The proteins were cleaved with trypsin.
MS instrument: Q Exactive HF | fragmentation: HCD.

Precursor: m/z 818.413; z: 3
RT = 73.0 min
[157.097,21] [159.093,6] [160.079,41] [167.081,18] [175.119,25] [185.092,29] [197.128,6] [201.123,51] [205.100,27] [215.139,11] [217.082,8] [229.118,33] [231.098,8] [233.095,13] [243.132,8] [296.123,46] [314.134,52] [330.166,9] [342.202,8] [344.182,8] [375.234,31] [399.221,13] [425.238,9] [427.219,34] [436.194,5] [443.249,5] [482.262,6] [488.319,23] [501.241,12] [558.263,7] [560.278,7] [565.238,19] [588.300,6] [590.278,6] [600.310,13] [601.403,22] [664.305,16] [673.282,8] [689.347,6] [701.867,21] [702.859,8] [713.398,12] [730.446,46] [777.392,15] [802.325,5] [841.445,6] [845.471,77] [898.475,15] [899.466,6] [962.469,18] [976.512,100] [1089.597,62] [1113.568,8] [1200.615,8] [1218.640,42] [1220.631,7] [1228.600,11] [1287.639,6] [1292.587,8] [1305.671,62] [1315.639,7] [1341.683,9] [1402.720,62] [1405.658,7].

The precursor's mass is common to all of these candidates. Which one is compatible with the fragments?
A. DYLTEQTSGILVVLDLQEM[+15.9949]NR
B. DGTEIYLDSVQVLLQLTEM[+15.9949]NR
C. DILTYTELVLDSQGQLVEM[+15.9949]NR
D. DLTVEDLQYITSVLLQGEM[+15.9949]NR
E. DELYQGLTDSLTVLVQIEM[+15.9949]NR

Option: C; peptide: DILTYTELVLDSQGQLVEM[+15.9949]NR.

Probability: 99%
Ion assignments: 175.119 is y1 | 201.123 is a2 | 229.118 is b2 | 342.202 is b3 | 425.238 is b4-H2O | 436.194 is y3 | 443.249 is b4 | 501.241 is y4-CH4SO | 565.238 is y4 | 588.300 is b5-H2O | 600.310 is y5-CH4SO | 664.305 is y5 | 689.347 is b6-H2O | 777.392 is y6 | 841.445 is y7-CH4SO | 898.475 is y8-CH4SO | 962.469 is y8 | 1113.568 is y10-CH4SO | 1292.587 is y11 | 1405.658 is y12